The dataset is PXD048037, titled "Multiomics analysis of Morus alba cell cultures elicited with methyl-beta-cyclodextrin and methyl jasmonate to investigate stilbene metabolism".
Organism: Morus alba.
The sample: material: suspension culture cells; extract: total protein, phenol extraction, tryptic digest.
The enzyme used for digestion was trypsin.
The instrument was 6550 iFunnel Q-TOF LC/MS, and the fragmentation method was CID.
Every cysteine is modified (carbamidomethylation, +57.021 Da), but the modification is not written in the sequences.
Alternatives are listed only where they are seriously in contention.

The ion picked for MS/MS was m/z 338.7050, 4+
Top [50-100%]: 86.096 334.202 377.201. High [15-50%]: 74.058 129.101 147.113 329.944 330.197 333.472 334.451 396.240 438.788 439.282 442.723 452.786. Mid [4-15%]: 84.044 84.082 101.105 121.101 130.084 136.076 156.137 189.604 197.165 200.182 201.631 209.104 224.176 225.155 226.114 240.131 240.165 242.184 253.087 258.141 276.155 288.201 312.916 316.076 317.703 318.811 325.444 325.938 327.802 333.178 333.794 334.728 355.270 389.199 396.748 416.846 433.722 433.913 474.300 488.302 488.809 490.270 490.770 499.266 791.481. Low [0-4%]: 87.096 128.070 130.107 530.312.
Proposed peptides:
* KLILAHDIATEK [confident, 99%]
Molecular formula: C61H106N16O18 | Monoisotopic mass: 1350.7871 Da | Explained intensity: 63% | Backbone bonds with an ion: 8 of 11 | Order not fixed by the main ion series: K1-L2, A5-D7
Assigned peaks:
74.058  imm T
84.044  imm E-H2O
86.096  imm L/I
129.101  y1-H2O
130.084  y1-NH3
147.113  y1
209.104  AH internal
224.176  b2-H2O
242.184  b2
258.141  y2-H2O
276.155  y2
333.178  y9+++
334.202  p-H2O++++
334.451  p-NH3++++
355.270  b3
377.201  y3
396.240  b7++
433.722  y8-H2O++
442.723  y8++
452.786  b8++
488.302  b9++
490.270  y9-H2O++
490.770  y9-H2O++ iso1
499.266  y9++
530.312  b10-NH3++
791.481  b7